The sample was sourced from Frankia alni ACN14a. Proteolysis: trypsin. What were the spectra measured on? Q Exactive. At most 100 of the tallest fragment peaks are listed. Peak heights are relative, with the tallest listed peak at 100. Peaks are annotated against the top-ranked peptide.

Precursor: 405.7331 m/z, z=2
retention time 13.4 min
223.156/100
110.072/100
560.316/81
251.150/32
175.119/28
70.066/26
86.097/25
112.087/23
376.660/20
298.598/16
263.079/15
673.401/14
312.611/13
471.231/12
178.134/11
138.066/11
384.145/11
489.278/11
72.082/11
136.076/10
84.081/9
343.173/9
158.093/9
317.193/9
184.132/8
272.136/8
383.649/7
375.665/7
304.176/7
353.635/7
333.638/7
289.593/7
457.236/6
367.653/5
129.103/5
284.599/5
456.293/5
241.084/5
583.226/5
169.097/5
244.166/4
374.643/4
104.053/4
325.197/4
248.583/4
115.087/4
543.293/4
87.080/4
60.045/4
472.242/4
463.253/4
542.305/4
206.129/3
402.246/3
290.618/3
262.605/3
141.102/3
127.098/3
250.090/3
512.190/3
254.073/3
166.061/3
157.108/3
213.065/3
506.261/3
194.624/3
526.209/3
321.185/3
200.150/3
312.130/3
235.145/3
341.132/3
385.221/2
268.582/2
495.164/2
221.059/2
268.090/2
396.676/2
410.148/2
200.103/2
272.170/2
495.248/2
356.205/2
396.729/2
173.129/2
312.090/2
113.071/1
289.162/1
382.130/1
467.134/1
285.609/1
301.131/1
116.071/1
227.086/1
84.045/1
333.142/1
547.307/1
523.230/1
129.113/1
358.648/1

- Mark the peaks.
  175.119 = y1 +R, 289.162 = y3 +GG, 402.246 = y4 +L, 489.278 = y5 +S, 560.316 = y6 +A, 673.401 = y7 +I, 251.150 = b2 +HI, 157.108 = y1-18, 158.093 = y1-17, 272.136 = y3-17, 385.221 = y4-17, 542.305 = y6-18, 543.293 = y6-17, 304.176 = b3-18, 223.156 = a2, 396.729 = prec-18^2+, 60.045 = Imm-S, 86.097 = Imm-L/I, 110.072 = Imm-H, 112.087 = Imm-R-17, 129.113 = Imm-R

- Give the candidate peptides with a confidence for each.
  HIASLGGR (99%)

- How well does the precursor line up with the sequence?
  Theory gives m/z 405.7327; the error is then +1.1 ppm.